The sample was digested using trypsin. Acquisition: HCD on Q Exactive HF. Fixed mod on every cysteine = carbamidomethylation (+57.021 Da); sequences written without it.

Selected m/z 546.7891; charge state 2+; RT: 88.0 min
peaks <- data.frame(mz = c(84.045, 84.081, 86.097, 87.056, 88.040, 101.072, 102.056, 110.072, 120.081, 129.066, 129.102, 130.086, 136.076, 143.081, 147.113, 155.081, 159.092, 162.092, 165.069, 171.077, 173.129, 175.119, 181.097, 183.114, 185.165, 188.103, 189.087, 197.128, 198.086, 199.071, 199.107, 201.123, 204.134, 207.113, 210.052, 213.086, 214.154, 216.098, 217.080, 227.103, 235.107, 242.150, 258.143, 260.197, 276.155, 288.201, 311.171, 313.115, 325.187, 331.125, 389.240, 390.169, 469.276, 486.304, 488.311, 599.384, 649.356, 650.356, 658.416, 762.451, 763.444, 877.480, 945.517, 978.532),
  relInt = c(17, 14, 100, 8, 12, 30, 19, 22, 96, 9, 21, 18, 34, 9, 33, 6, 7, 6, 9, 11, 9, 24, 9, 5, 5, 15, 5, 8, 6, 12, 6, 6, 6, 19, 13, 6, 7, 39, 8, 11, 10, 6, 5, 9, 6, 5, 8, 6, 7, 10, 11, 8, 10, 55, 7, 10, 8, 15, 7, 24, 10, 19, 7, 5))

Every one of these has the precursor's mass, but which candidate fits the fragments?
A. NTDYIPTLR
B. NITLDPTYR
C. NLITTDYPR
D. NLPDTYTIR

NTDYIPTLR, candidate A. Matched b and y ions stand at 9 for A, 2 for B, 2 for C and 4 for D.

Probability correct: 0.99
Annotation: 86.097 [immonium L/I] | 87.056 [a1] | 88.040 [immonium D] | 136.076 [immonium Y] | 175.119 [y1] | 188.103 [a2] | 198.086 [b2-H2O] | 199.071 [b2-NH3] | 216.098 [b2] | 288.201 [y2] | 313.115 [b3-H2O] | 331.125 [b3] | 469.276 [y4-NH3] | 486.304 [y4] | 599.384 [y5] | 762.451 [y6] | 877.480 [y7] | 978.532 [y8]